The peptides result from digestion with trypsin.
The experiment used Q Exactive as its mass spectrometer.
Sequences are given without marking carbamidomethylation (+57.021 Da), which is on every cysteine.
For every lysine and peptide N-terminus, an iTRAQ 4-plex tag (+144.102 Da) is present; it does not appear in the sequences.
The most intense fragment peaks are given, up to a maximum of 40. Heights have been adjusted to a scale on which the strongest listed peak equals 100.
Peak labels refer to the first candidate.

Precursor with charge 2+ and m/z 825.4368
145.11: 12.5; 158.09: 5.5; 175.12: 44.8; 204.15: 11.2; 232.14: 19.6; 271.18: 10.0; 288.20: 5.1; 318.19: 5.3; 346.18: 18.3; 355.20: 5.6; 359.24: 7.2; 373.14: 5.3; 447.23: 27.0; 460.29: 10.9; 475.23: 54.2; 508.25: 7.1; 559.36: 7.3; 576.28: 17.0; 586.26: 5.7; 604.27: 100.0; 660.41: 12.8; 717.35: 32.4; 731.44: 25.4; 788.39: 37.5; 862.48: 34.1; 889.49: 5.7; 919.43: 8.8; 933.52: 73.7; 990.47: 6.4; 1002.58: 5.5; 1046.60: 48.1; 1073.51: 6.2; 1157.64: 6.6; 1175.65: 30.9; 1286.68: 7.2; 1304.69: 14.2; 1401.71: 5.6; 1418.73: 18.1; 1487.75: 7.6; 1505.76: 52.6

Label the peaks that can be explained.
604.27,b4+
933.52,y9+
475.23,b3+
1046.60,y10+
175.12,y1+
788.39,b6+
862.48,y8+
717.35,b5+
1175.65,y11+
447.23,a3+
731.44,y7+
232.14,b1+
346.18,b2+
1418.73,y13+
576.28,a4+
1304.69,y12+
660.41,y6+
145.11,tag ion
204.15,a1+
460.29,y4+
271.18,y2-NH3+
919.43,b7+
559.36,y5+
359.24,y3+
1286.68,y12-H2O+
1157.64,y11-H2O+
990.47,b8+
1073.51,b9-H2O+
586.26,b4-H2O+
1401.71,y13-NH3+
158.09,y1-NH3+
373.14,int NEE
318.19,a2+
288.20,y2+

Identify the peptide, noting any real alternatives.
SNEEIAMATVTALR (0.99)

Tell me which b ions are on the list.
b1, b2, b3, b4, b5, b6, b7 and b8.

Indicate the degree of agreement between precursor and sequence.
The m/z should be 825.4361 in theory, so the error is +0.9 ppm.

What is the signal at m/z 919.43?
It is b7+ at m/z 919.43: the first 7 residues (SNEEIAM), charge 1+.

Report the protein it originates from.
Fructose-bisphosphate aldolase A (Aldoa, P05064), residues 245 to 258 (shared; other genes: 1).